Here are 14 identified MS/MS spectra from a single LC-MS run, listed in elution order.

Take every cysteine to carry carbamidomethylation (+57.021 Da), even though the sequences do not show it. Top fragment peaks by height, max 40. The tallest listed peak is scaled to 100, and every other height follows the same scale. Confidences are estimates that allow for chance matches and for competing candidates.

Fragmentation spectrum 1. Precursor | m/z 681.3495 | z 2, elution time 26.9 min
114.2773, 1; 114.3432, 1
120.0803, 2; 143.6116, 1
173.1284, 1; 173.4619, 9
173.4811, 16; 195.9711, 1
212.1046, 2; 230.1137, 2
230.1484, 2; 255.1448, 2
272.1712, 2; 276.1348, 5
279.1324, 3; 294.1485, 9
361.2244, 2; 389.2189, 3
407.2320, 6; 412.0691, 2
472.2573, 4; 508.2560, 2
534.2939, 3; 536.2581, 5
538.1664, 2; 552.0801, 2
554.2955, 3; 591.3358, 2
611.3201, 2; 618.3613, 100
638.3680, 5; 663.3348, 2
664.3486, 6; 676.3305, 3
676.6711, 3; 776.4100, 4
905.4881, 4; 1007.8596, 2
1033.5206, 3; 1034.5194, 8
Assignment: GATVEQLESQTAK - strong, 90%
Chemical formula: C56H96N16O23
Monoisotopic mass: 1360.6834 Da
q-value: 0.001
From protein: leucine--tRNA ligase (lrs1, B6JZH5)
Measured neutral mass: 1360.684 Da
Ion assignments:
114.2773, 1 unknown; 114.3432, 1 unknown
120.0803, 2 unknown; 143.6116, 1 unknown
173.1284, 1 unknown; 173.4619, 9 unknown
173.4811, 16 unknown; 195.9711, 1 unknown
212.1046, 2 b3-H2O; 230.1137, 2 b3
230.1484, 2 unknown; 255.1448, 2 unknown
272.1712, 2 unknown; 276.1348, 5 unknown
279.1324, 3 unknown; 294.1485, 9 unknown
361.2244, 2 unknown; 389.2189, 3 unknown
407.2320, 6 unknown; 412.0691, 2 unknown
472.2573, 4 unknown; 508.2560, 2 y9-H2O^2
534.2939, 3 y5; 536.2581, 5 unknown
538.1664, 2 unknown; 552.0801, 2 unknown
554.2955, 3 unknown; 591.3358, 2 unknown
611.3201, 2 unknown; 618.3613, 100 unknown
638.3680, 5 unknown; 663.3348, 2 y6
664.3486, 6 unknown; 676.3305, 3 unknown
676.6711, 3 unknown; 776.4100, 4 y7
905.4881, 4 unknown; 1007.8596, 2 unknown
1033.5206, 3 y9; 1034.5194, 8 unknown

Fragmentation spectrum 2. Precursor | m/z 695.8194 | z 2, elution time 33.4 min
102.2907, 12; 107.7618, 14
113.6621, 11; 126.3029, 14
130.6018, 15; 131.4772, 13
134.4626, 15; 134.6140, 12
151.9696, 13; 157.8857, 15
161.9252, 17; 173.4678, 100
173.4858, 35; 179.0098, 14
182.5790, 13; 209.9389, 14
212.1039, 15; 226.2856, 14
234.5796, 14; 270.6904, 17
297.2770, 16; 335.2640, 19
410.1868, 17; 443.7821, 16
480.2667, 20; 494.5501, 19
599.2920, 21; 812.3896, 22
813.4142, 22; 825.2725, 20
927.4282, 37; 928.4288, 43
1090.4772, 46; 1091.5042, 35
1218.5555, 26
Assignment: ATGAYDNVM[Oxidation]SAFK - strong, 90%
Chemical formula: C60H91N15O21S
Monoisotopic mass: 1389.6235 Da
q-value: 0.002
From protein: Hsp9-like protein (hsp9, B6JV23)
Measured neutral mass: 1389.624 Da
Ion assignments:
102.2907, 12 unknown; 107.7618, 14 unknown
113.6621, 11 unknown; 126.3029, 14 unknown
130.6018, 15 unknown; 131.4772, 13 unknown
134.4626, 15 unknown; 134.6140, 12 unknown
151.9696, 13 unknown; 157.8857, 15 unknown
161.9252, 17 unknown; 173.4678, 100 unknown
173.4858, 35 unknown; 179.0098, 14 unknown
182.5790, 13 unknown; 209.9389, 14 unknown
212.1039, 15 b3-H2O; 226.2856, 14 unknown
234.5796, 14 unknown; 270.6904, 17 unknown
297.2770, 16 unknown; 335.2640, 19 unknown
410.1868, 17 unknown; 443.7821, 16 unknown
480.2667, 20 unknown; 494.5501, 19 unknown
599.2920, 21 y5; 812.3896, 22 y7
813.4142, 22 unknown; 825.2725, 20 unknown
927.4282, 37 y8; 928.4288, 43 y8+i
1090.4772, 46 y9; 1091.5042, 35 unknown
1218.5555, 26 y11

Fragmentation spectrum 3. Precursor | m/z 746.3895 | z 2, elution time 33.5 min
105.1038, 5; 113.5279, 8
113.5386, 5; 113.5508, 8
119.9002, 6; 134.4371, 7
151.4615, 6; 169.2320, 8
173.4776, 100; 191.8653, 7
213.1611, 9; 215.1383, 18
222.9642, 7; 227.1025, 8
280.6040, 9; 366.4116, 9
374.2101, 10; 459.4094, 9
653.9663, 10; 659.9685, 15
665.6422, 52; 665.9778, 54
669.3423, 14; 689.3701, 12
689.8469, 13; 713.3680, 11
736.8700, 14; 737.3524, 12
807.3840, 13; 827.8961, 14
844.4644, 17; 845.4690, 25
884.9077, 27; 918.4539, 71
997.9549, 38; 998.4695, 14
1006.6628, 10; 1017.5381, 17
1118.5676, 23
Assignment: LLM[Oxidation]TVGANIDATEK - strong, 90%
Chemical formula: C63H110N16O23S
Monoisotopic mass: 1490.7650 Da
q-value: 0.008
From protein: Translation initiation factor eIF4G (tif471, B6JZC5)
Measured neutral mass: 1490.764 Da
Ion assignments:
105.1038, 5 unknown; 113.5279, 8 unknown
113.5386, 5 unknown; 113.5508, 8 unknown
119.9002, 6 unknown; 134.4371, 7 unknown
151.4615, 6 unknown; 169.2320, 8 unknown
173.4776, 100 unknown; 191.8653, 7 unknown
213.1611, 9 unknown; 215.1383, 18 unknown
222.9642, 7 unknown; 227.1025, 8 unknown
280.6040, 9 unknown; 366.4116, 9 unknown
374.2101, 10 b3; 459.4094, 9 unknown
653.9663, 10 unknown; 659.9685, 15 unknown
665.6422, 52 unknown; 665.9778, 54 unknown
669.3423, 14 unknown; 689.3701, 12 unknown
689.8469, 13 y13^2; 713.3680, 11 unknown
736.8700, 14 unknown; 737.3524, 12 unknown
807.3840, 13 unknown; 827.8961, 14 unknown
844.4644, 17 unknown; 845.4690, 25 unknown
884.9077, 27 unknown; 918.4539, 71 y9
997.9549, 38 unknown; 998.4695, 14 unknown
1006.6628, 10 unknown; 1017.5381, 17 unknown
1118.5676, 23 y11

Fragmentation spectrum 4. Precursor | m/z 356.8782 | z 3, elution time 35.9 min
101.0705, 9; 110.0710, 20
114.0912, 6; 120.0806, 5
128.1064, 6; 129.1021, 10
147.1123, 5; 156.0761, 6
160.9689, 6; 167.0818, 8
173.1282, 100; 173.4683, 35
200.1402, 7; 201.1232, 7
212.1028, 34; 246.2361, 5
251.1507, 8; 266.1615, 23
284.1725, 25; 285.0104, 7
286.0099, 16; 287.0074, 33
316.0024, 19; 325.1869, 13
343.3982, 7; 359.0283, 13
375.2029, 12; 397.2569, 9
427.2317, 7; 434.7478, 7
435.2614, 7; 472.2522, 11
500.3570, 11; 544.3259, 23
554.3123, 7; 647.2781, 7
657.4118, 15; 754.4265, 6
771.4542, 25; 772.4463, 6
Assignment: TVPNIFIHK - very strong, 99%
Chemical formula: C51H81N13O12
Monoisotopic mass: 1067.6128 Da
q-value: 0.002
From protein: Glutaredoxin Grx1 (grx1, B6K099)
Measured neutral mass: 1067.613 Da
Ion assignments:
101.0705, 9 unknown; 110.0710, 20 immonium H
114.0912, 6 unknown; 120.0806, 5 immonium F
128.1064, 6 unknown; 129.1021, 10 y1-H2O
147.1123, 5 y1; 156.0761, 6 unknown
160.9689, 6 unknown; 167.0818, 8 unknown
173.1282, 100 a2; 173.4683, 35 unknown
200.1402, 7 unknown; 201.1232, 7 b2
212.1028, 34 internal PN; 246.2361, 5 unknown
251.1507, 8 internal IH; 266.1615, 23 y2-H2O
284.1725, 25 y2; 285.0104, 7 unknown
286.0099, 16 unknown; 287.0074, 33 unknown
316.0024, 19 unknown; 325.1869, 13 internal PNI
343.3982, 7 unknown; 359.0283, 13 unknown
375.2029, 12 internal NIF; 397.2569, 9 y3
427.2317, 7 unknown; 434.7478, 7 unknown
435.2614, 7 unknown; 472.2522, 11 unknown
500.3570, 11 unknown; 544.3259, 23 y4
554.3123, 7 unknown; 647.2781, 7 unknown
657.4118, 15 y5; 754.4265, 6 y6-NH3
771.4542, 25 y6; 772.4463, 6 unknown

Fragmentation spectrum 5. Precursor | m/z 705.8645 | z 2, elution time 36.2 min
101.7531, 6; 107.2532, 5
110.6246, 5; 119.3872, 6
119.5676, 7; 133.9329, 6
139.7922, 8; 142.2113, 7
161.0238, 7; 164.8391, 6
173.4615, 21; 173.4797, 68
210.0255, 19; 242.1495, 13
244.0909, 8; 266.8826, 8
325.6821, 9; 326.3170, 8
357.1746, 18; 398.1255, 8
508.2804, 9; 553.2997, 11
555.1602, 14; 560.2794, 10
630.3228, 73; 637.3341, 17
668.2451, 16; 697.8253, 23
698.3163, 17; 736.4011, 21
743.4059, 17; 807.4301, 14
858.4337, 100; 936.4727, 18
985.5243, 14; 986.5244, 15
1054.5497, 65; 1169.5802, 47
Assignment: LQDPVPSDIEAAR - strong, 90%
Chemical formula: C60H99N17O22
Monoisotopic mass: 1409.7151 Da
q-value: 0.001
From protein: C-1-tetrahydrofolate synthase, cytoplasmic (thf1, B6K627)
Measured neutral mass: 1409.714 Da
Ion assignments:
101.7531, 6 unknown; 107.2532, 5 unknown
110.6246, 5 unknown; 119.3872, 6 unknown
119.5676, 7 unknown; 133.9329, 6 unknown
139.7922, 8 unknown; 142.2113, 7 unknown
161.0238, 7 unknown; 164.8391, 6 unknown
173.4615, 21 unknown; 173.4797, 68 unknown
210.0255, 19 unknown; 242.1495, 13 b2
244.0909, 8 unknown; 266.8826, 8 unknown
325.6821, 9 unknown; 326.3170, 8 unknown
357.1746, 18 b3; 398.1255, 8 unknown
508.2804, 9 unknown; 553.2997, 11 b5
555.1602, 14 unknown; 560.2794, 10 unknown
630.3228, 73 unknown; 637.3341, 17 unknown
668.2451, 16 unknown; 697.8253, 23 unknown
698.3163, 17 unknown; 736.4011, 21 unknown
743.4059, 17 unknown; 807.4301, 14 unknown
858.4337, 100 y8; 936.4727, 18 unknown
985.5243, 14 unknown; 986.5244, 15 unknown
1054.5497, 65 y10; 1169.5802, 47 y11
Probable co-eluting peptide: LDSCEAVEYVAR/2 at m/z 706.33, with y5 637.3341, y6 736.4011, y7 807.4301, y8 936.4727

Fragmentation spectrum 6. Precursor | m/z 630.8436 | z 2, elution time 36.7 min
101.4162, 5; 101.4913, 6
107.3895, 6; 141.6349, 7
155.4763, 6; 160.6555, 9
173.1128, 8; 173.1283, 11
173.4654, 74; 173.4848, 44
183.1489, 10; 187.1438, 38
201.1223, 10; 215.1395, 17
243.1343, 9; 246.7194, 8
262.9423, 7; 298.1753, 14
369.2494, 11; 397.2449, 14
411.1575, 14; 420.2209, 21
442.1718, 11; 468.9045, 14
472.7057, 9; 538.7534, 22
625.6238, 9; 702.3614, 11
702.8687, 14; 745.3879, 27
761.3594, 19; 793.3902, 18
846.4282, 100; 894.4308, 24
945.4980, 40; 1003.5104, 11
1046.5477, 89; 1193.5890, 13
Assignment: TITVTLPDGSTR - strong, 90%
Chemical formula: C53H93N15O20
Monoisotopic mass: 1259.6721 Da
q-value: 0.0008
From protein: Threonine--tRNA ligase, cytoplasmic (trs1, B6K047)
Measured neutral mass: 1259.673 Da
Ion assignments:
101.4162, 5 unknown; 101.4913, 6 unknown
107.3895, 6 unknown; 141.6349, 7 unknown
155.4763, 6 unknown; 160.6555, 9 unknown
173.1128, 8 unknown; 173.1283, 11 internal TV-CO
173.4654, 74 unknown; 173.4848, 44 unknown
183.1489, 10 unknown; 187.1438, 38 a2
201.1223, 10 internal TV; 215.1395, 17 b2
243.1343, 9 unknown; 246.7194, 8 unknown
262.9423, 7 unknown; 298.1753, 14 b3-H2O
369.2494, 11 unknown; 397.2449, 14 b4-H2O
411.1575, 14 unknown; 420.2209, 21 y4
442.1718, 11 unknown; 468.9045, 14 unknown
472.7057, 9 unknown; 538.7534, 22 unknown
625.6238, 9 unknown; 702.3614, 11 unknown
702.8687, 14 unknown; 745.3879, 27 y7
761.3594, 19 unknown; 793.3902, 18 unknown
846.4282, 100 y8; 894.4308, 24 unknown
945.4980, 40 y9; 1003.5104, 11 unknown
1046.5477, 89 y10; 1193.5890, 13 unknown

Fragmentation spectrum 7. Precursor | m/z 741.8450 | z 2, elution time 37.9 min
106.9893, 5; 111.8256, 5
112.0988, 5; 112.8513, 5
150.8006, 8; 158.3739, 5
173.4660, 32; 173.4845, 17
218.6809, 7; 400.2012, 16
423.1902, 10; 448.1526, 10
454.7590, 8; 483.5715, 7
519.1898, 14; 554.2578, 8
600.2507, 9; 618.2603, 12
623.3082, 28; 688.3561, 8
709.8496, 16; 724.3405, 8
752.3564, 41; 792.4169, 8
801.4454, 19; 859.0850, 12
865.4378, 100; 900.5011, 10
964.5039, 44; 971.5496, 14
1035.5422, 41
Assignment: ADGGM[Oxidation]AVIESLM[Oxidation]EK - strong, 90%
Chemical formula: C60H103N15O24S2
Monoisotopic mass: 1481.6742 Da
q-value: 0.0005
From protein: Glutamine synthetase (gln1, B6JVF1)
Measured neutral mass: 1481.675 Da
Ion assignments:
106.9893, 5 unknown; 111.8256, 5 unknown
112.0988, 5 unknown; 112.8513, 5 unknown
150.8006, 8 unknown; 158.3739, 5 unknown
173.4660, 32 unknown; 173.4845, 17 unknown
218.6809, 7 unknown; 400.2012, 16 unknown
423.1902, 10 y3; 448.1526, 10 b5
454.7590, 8 unknown; 483.5715, 7 unknown
519.1898, 14 b6; 554.2578, 8 b7-CH4SO
600.2507, 9 b7-H2O; 618.2603, 12 b7
623.3082, 28 y5; 688.3561, 8 y6-CH4SO
709.8496, 16 precursor-CH4SO^2; 724.3405, 8 unknown
752.3564, 41 y6; 792.4169, 8 unknown
801.4454, 19 unknown; 859.0850, 12 unknown
865.4378, 100 y7; 900.5011, 10 unknown
964.5039, 44 y8; 971.5496, 14 y9-CH4SO
1035.5422, 41 y9

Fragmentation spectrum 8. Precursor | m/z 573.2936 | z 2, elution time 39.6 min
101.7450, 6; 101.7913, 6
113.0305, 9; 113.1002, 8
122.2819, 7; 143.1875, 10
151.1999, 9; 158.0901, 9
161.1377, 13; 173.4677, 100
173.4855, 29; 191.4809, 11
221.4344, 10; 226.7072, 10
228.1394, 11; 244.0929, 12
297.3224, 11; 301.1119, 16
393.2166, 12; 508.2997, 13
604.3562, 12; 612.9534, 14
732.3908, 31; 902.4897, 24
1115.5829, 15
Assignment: NEGLTLLDDR - strong, 90%
Chemical formula: C47H80N14O19
Monoisotopic mass: 1144.5724 Da
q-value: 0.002
From protein: Ribosome biogenesis protein Ltv1 (ltv1, B6K0E4)
Measured neutral mass: 1144.573 Da
Ion assignments:
101.7450, 6 unknown; 101.7913, 6 unknown
113.0305, 9 unknown; 113.1002, 8 unknown
122.2819, 7 unknown; 143.1875, 10 unknown
151.1999, 9 unknown; 158.0901, 9 y1-NH3
161.1377, 13 unknown; 173.4677, 100 unknown
173.4855, 29 unknown; 191.4809, 11 unknown
221.4344, 10 unknown; 226.7072, 10 unknown
228.1394, 11 unknown; 244.0929, 12 b2
297.3224, 11 unknown; 301.1119, 16 b3
393.2166, 12 unknown; 508.2997, 13 unknown
604.3562, 12 unknown; 612.9534, 14 unknown
732.3908, 31 y6; 902.4897, 24 y8
1115.5829, 15 unknown

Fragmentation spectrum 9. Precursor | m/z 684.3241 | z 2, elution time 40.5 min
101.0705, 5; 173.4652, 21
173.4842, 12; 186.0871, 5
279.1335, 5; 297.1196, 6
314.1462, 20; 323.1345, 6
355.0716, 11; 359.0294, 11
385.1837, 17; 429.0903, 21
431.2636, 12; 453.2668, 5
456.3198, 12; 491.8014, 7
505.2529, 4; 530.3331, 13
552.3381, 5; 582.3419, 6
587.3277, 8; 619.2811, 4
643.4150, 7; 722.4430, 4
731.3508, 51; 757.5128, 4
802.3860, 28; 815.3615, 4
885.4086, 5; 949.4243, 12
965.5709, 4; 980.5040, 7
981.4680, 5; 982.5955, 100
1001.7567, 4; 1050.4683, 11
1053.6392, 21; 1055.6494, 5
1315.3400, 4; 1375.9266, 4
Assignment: LGFTM[Oxidation]APEGSWR - strong, 90%
Chemical formula: C61H90N16O18S
Monoisotopic mass: 1366.6340 Da
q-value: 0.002
From protein: Saccharopine dehydrogenase [NAD(+), L-lysine-forming] (lys3, B6K2C0)
Measured neutral mass: 1366.634 Da
Ion assignments:
101.0705, 5 unknown; 173.4652, 21 unknown
173.4842, 12 unknown; 186.0871, 5 unknown
279.1335, 5 unknown; 297.1196, 6 unknown
314.1462, 20 unknown; 323.1345, 6 unknown
355.0716, 11 unknown; 359.0294, 11 unknown
385.1837, 17 unknown; 429.0903, 21 unknown
431.2636, 12 unknown; 453.2668, 5 unknown
456.3198, 12 unknown; 491.8014, 7 unknown
505.2529, 4 y4; 530.3331, 13 unknown
552.3381, 5 unknown; 582.3419, 6 unknown
587.3277, 8 unknown; 619.2811, 4 unknown
643.4150, 7 unknown; 722.4430, 4 unknown
731.3508, 51 y6; 757.5128, 4 unknown
802.3860, 28 y7; 815.3615, 4 unknown
885.4086, 5 unknown; 949.4243, 12 y8
965.5709, 4 unknown; 980.5040, 7 unknown
981.4680, 5 unknown; 982.5955, 100 unknown
1001.7567, 4 unknown; 1050.4683, 11 y9
1053.6392, 21 unknown; 1055.6494, 5 unknown
1315.3400, 4 unknown; 1375.9266, 4 unknown
Probable co-eluting peptide: ANQAPELIVGLNK/2 at m/z 683.89, with b2 186.0871, b3 314.1462, b4 385.1837, y4 431.2636, y5 530.3331, y6 643.4150, y9 982.5955, y10 1053.6392

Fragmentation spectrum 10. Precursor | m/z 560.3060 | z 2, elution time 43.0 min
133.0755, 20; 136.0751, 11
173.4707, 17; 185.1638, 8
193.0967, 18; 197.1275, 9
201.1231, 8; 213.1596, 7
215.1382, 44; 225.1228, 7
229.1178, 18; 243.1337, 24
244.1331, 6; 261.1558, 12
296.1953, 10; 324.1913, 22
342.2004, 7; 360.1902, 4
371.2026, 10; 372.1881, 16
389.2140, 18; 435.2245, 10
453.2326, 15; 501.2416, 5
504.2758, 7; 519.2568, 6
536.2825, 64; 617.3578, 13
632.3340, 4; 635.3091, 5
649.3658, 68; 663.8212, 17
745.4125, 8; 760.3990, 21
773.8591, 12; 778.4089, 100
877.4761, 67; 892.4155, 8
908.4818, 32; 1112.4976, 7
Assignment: ELVELFQNK - very strong, 99%
Chemical formula: C51H82N12O16
Monoisotopic mass: 1118.5972 Da
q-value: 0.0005
Measured neutral mass: 1118.597 Da
Ion assignments:
133.0755, 20 unknown; 136.0751, 11 unknown
173.4707, 17 unknown; 185.1638, 8 internal LV-CO
193.0967, 18 unknown; 197.1275, 9 unknown
201.1231, 8 internal VE-CO; 213.1596, 7 internal LV
215.1382, 44 a2; 225.1228, 7 b2-H2O
229.1178, 18 internal VE; 243.1337, 24 b2
244.1331, 6 unknown; 261.1558, 12 y2
296.1953, 10 unknown; 324.1913, 22 b3-H2O
342.2004, 7 b3; 360.1902, 4 unknown
371.2026, 10 y3-H2O; 372.1881, 16 y3-NH3
389.2140, 18 y3; 435.2245, 10 unknown
453.2326, 15 b4-H2O; 501.2416, 5 unknown
504.2758, 7 unknown; 519.2568, 6 y4-NH3
536.2825, 64 y4; 617.3578, 13 unknown
632.3340, 4 y5-NH3; 635.3091, 5 unknown
649.3658, 68 y5; 663.8212, 17 unknown
745.4125, 8 unknown; 760.3990, 21 y6-H2O
773.8591, 12 unknown; 778.4089, 100 y6
877.4761, 67 y7; 892.4155, 8 unknown
908.4818, 32 unknown; 1112.4976, 7 unknown

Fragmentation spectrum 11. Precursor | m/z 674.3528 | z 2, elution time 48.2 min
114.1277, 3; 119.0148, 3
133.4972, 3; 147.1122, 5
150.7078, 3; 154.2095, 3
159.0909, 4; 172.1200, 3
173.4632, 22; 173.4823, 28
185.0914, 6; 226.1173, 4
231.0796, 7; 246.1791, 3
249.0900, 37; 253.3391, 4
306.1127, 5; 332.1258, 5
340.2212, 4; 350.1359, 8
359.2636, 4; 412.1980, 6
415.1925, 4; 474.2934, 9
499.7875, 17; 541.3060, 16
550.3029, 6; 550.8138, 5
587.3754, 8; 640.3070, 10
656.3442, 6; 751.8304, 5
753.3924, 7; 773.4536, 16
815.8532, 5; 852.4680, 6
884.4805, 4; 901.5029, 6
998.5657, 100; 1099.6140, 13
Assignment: M[Oxidation]TTPQWIDIVK - very strong, 99%
Chemical formula: C61H98N14O18S
Monoisotopic mass: 1346.6904 Da
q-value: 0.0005
From protein: 40S ribosomal protein S19 (rps19a, B6K0A3)
Measured neutral mass: 1346.691 Da
Ion assignments:
114.1277, 3 unknown; 119.0148, 3 unknown
133.4972, 3 unknown; 147.1122, 5 y1
150.7078, 3 unknown; 154.2095, 3 unknown
159.0909, 4 immonium W; 172.1200, 3 unknown
173.4632, 22 unknown; 173.4823, 28 unknown
185.0914, 6 b2-CH4SO; 226.1173, 4 internal PQ
231.0796, 7 b2-H2O; 246.1791, 3 y2
249.0900, 37 b2; 253.3391, 4 unknown
306.1127, 5 unknown; 332.1258, 5 b3-H2O
340.2212, 4 unknown; 350.1359, 8 b3
359.2636, 4 y3; 412.1980, 6 internal PQW
415.1925, 4 unknown; 474.2934, 9 y4
499.7875, 17 y8^2; 541.3060, 16 y9-H2O^2
550.3029, 6 y9^2; 550.8138, 5 unknown
587.3754, 8 y5; 640.3070, 10 internal PQWID
656.3442, 6 unknown; 751.8304, 5 unknown
753.3924, 7 internal PQWIDI; 773.4536, 16 y6
815.8532, 5 unknown; 852.4680, 6 unknown
884.4805, 4 y7-NH3; 901.5029, 6 y7
998.5657, 100 y8; 1099.6140, 13 y9

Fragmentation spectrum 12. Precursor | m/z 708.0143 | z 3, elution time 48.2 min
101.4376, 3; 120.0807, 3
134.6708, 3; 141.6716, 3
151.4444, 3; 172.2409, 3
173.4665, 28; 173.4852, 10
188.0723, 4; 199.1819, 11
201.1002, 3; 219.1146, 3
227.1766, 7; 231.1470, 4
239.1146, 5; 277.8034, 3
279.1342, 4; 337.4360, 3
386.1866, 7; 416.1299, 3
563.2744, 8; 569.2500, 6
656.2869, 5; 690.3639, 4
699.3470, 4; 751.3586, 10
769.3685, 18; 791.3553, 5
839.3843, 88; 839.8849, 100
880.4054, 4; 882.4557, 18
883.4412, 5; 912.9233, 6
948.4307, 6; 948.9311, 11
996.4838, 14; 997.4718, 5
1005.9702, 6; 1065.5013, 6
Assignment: IIAFPPGHFFDSETGETTR - strong, 90%
Chemical formula: C97H140N24O30
Monoisotopic mass: 2121.0167 Da
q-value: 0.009
From protein: asparagine synthase (glutamine-hydrolyzing) (asn1, B6K745)
Measured neutral mass: 2121.021 Da
Ion assignments:
101.4376, 3 unknown; 120.0807, 3 immonium F
134.6708, 3 unknown; 141.6716, 3 unknown
151.4444, 3 unknown; 172.2409, 3 unknown
173.4665, 28 unknown; 173.4852, 10 unknown
188.0723, 4 unknown; 199.1819, 11 a2
201.1002, 3 unknown; 219.1146, 3 unknown
227.1766, 7 b2; 231.1470, 4 unknown
239.1146, 5 unknown; 277.8034, 3 unknown
279.1342, 4 unknown; 337.4360, 3 unknown
386.1866, 7 unknown; 416.1299, 3 unknown
563.2744, 8 y5; 569.2500, 6 unknown
656.2869, 5 unknown; 690.3639, 4 unknown
699.3470, 4 unknown; 751.3586, 10 unknown
769.3685, 18 unknown; 791.3553, 5 unknown
839.3843, 88 y15^2; 839.8849, 100 y15^2+i
880.4054, 4 y8; 882.4557, 18 unknown
883.4412, 5 unknown; 912.9233, 6 y16^2
948.4307, 6 y17^2; 948.9311, 11 y17^2+i
996.4838, 14 y18-NH3^2; 997.4718, 5 unknown
1005.9702, 6 unknown; 1065.5013, 6 unknown

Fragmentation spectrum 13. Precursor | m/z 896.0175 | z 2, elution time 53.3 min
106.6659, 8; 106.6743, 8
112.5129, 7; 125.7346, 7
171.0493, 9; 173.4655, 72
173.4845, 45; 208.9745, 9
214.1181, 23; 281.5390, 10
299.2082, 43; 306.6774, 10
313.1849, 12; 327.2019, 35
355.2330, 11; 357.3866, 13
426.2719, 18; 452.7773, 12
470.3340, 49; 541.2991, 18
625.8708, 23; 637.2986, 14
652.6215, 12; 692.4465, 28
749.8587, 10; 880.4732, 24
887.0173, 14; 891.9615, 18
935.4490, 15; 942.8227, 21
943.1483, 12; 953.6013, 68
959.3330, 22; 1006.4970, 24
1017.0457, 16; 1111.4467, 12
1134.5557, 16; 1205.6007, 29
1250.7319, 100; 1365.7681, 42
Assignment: AAAIVDPAEPSSVIPILK - strong, 90%
Chemical formula: C82H139N19O25
Monoisotopic mass: 1790.0190 Da
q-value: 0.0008
From protein: hydroxyacylglutathione hydrolase (glo2, B6JYD6)
Measured neutral mass: 1790.020 Da
Ion assignments:
106.6659, 8 unknown; 106.6743, 8 unknown
112.5129, 7 unknown; 125.7346, 7 unknown
171.0493, 9 unknown; 173.4655, 72 unknown
173.4845, 45 unknown; 208.9745, 9 unknown
214.1181, 23 b3; 281.5390, 10 unknown
299.2082, 43 a4; 306.6774, 10 unknown
313.1849, 12 unknown; 327.2019, 35 b4
355.2330, 11 internal AAIV; 357.3866, 13 unknown
426.2719, 18 b5; 452.7773, 12 unknown
470.3340, 49 y4; 541.2991, 18 b6
625.8708, 23 y12^2; 637.2986, 14 unknown
652.6215, 12 unknown; 692.4465, 28 unknown
749.8587, 10 unknown; 880.4732, 24 unknown
887.0173, 14 precursor-H2O^2; 891.9615, 18 unknown
935.4490, 15 unknown; 942.8227, 21 unknown
943.1483, 12 unknown; 953.6013, 68 y9
959.3330, 22 unknown; 1006.4970, 24 unknown
1017.0457, 16 unknown; 1111.4467, 12 unknown
1134.5557, 16 unknown; 1205.6007, 29 unknown
1250.7319, 100 y12; 1365.7681, 42 y13

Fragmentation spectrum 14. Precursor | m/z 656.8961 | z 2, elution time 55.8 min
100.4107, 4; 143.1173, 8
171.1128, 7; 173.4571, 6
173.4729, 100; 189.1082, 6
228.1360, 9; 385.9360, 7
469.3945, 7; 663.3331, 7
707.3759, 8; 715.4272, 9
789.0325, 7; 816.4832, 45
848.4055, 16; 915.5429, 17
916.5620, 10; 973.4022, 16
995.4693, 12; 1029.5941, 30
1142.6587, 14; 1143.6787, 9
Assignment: AVINVTIDNLLK - strong, 90%
Chemical formula: C59H105N15O18
Monoisotopic mass: 1311.7762 Da
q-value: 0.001
From protein: N-acetyl-gamma-glutamyl-phosphate reductase/acetylglutamate kinase (arg11, B6JW66)
Measured neutral mass: 1311.778 Da
Ion assignments:
100.4107, 4 unknown; 143.1173, 8 a2
171.1128, 7 b2; 173.4571, 6 unknown
173.4729, 100 unknown; 189.1082, 6 unknown
228.1360, 9 unknown; 385.9360, 7 unknown
469.3945, 7 unknown; 663.3331, 7 unknown
707.3759, 8 unknown; 715.4272, 9 y6
789.0325, 7 unknown; 816.4832, 45 y7
848.4055, 16 unknown; 915.5429, 17 y8
916.5620, 10 unknown; 973.4022, 16 unknown
995.4693, 12 unknown; 1029.5941, 30 y9
1142.6587, 14 y10; 1143.6787, 9 unknown

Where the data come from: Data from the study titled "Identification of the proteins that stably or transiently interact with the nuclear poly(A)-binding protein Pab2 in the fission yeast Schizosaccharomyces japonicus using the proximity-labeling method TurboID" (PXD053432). Taxonomy: Schizosaccharomyces japonicus. Sample conditions: material: vegetative cells; genotype: parental strain (untagged); treatment: no bait (parental control); extract: streptavidin enrichment of biotinylated proteins. Protein digestion was performed with trypsin. Fragmentation was carried out by HCD, with Orbitrap Fusion as the instrument.